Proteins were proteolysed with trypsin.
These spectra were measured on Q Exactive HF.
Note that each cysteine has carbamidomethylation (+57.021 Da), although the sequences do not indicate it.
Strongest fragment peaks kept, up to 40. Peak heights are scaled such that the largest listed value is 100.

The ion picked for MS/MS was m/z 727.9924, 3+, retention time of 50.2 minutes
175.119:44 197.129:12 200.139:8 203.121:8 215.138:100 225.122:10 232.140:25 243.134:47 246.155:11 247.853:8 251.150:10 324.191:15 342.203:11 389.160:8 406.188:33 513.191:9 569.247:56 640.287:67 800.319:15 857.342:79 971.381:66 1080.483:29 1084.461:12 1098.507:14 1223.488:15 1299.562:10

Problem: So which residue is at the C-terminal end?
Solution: Residue: arginine (R).

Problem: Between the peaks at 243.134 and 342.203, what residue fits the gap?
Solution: Here the gap is 99.069, a match for valine (V) with its residue mass of 99.068.

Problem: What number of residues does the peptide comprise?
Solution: Number of residues: 18.

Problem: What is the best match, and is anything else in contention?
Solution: ELVMIHCSQLNGCAYCAR - 99%

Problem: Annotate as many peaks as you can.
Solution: y1 = 175.119 | a2 = 215.138 | b2-H2O = 225.122 | b2 = 243.134 | y2 = 246.155 | internal IH = 251.150 | b3-H2O = 324.191 | b3 = 342.203 | y3-NH3 = 389.160 | y3 = 406.188 | internal HCSQ = 513.191 | y4 = 569.247 | y5 = 640.287 | y6 = 800.319 | y7 = 857.342 | y8 = 971.381 | b9-H2O = 1080.483 | y9 = 1084.461 | b9 = 1098.507 | y11 = 1299.562

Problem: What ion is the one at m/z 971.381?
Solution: Assignment for m/z 971.381: y8, i.e. the last 8 residues (NGCAYCAR), charge 1+.